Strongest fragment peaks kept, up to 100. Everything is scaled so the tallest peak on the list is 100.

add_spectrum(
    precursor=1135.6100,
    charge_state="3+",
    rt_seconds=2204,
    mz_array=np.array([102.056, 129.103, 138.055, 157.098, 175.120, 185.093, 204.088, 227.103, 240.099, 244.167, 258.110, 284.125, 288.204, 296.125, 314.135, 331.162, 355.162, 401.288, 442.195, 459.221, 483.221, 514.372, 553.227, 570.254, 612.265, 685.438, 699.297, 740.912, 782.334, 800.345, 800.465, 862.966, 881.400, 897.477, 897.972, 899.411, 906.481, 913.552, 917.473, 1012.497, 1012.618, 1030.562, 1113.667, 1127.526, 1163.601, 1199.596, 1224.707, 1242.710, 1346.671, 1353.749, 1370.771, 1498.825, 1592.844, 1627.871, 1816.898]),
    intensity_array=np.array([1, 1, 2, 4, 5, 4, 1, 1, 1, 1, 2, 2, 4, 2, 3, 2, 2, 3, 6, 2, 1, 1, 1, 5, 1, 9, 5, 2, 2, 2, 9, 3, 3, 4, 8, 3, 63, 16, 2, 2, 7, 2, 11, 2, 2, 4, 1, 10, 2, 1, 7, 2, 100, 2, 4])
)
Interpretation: HIRFKPTLSQQQKSPEQQETVLDGNLIIR at M+1, probability 30%; HIRFKPTLSQQQ(deam)KSPEQQETVLDGNLIIR, probability 20%; HIRFKPTLSQ(deam)QQKSPEQQETVLDGNLIIR, probability 20%; HIRFKPTLSQQ(deam)QKSPEQQETVLDGNLIIR, probability 20%
Protein: Inter-alpha-trypsin inhibitor heavy chain H4 (ITIH4, Q14624) | Position in protein: 212-240 | Taxon: Homo sapiens | Neutral mass: 3403.808 Da (M+1 peak)
Ion assignments (top candidate):
- imm(E), 102.056
- SP-CO internal, 157.098
- y1, 175.120
- SP internal, 185.093
- PE internal, 227.103
- EQ-H2O internal, 240.099
- EQ internal, 258.110
- y2, 288.204
- SPE-H2O internal, 296.125
- SPE internal, 314.135
- PEQ internal, 355.162
- y3, 401.288
- SPEQ internal, 442.195
- PEQQ internal, 483.221
- y4, 514.372
- PEQQE internal, 612.265
- y6, 685.438
- y13-H2O^2+, 740.912
- y7, 800.465
- y15^2+, 862.966
- y16-H2O^2+, 897.477
- y16-NH3^2+, 897.972
- y16^2+, 906.481
- y8, 913.552
- y9, 1012.618
- y10, 1113.667
- y11-H2O, 1224.707
- y11, 1242.710
- y12-NH3, 1353.749
- y12, 1370.771
- y13, 1498.825
- y14, 1627.871

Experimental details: Sample species: Homo sapiens. Sample conditions: material: blood plasma; clinical group: obesity; extract: undepleted plasma digest. Fragmentation type: HCD.